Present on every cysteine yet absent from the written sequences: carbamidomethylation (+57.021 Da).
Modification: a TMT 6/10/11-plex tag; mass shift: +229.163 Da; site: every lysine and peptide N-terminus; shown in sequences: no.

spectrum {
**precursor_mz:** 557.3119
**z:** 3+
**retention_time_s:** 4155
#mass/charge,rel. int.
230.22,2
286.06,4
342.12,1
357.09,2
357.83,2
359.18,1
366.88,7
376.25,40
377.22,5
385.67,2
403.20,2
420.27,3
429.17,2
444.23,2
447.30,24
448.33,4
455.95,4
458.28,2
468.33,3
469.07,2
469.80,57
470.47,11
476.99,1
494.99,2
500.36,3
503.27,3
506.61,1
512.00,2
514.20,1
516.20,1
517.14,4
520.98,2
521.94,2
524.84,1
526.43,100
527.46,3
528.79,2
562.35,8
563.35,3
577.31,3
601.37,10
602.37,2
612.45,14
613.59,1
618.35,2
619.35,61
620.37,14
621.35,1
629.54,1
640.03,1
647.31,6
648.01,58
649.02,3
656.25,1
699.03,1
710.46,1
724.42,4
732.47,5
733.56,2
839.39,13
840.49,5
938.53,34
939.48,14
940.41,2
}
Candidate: EFAFDVLGDAK
Estimated probability: 0.99
Modifications: only the fixed ones
Chemical formula: C72[13C]8H122N14[15N]2O22
Error: +0.6 ppm
Bonds covered: 8 of 10
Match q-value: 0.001
From protein: Acetyl-CoA carboxylase (PCAL00307_LOCUS13123, A0A7S4E955)
Species: Pelagomonas calceolata
Measured neutral mass: 1668.914 Da
Stretches of unproven order: E1-A3
Identified fragments: y(5)(2+) at 366.88 | y(1) at 376.25 | y(1) isotope at 377.22 | b(5)(2+) at 420.27 | y(2) at 447.30 | y(2) isotope at 448.33 | b(6)(2+) at 469.80 | b(7)(2+) at 526.43 | y(3) at 562.35 | y(3) isotope at 563.35 | b(3) at 577.31 | y(4)-H2O at 601.37 | b(9)(2+) at 612.45 | y(4) at 619.35 | y(4) isotope at 620.37 | b(10)(2+) at 648.01 | b(4) at 724.42 | y(5) at 732.47 | y(5) isotope at 733.56 | b(5) at 839.39 | b(5) isotope at 840.49 | b(6) at 938.53 | b(6) isotope at 939.48

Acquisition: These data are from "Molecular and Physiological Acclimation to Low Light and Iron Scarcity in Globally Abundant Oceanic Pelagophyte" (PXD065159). In terms of species, the sample is from Pelagomonas calceolata. Sample details: strain: CCMP1756; material: cells; medium: Aquil synthetic seawater; mixed conditions: iron replete, deplete and resupply at high and low light, day and night, plus pooled reference; fraction: 10. The digesting enzyme was trypsin. Spectra were recorded on LTQ Orbitrap Velos using CID fragmentation. Fragment masses are of low resolution, good to about 0.5 m/z.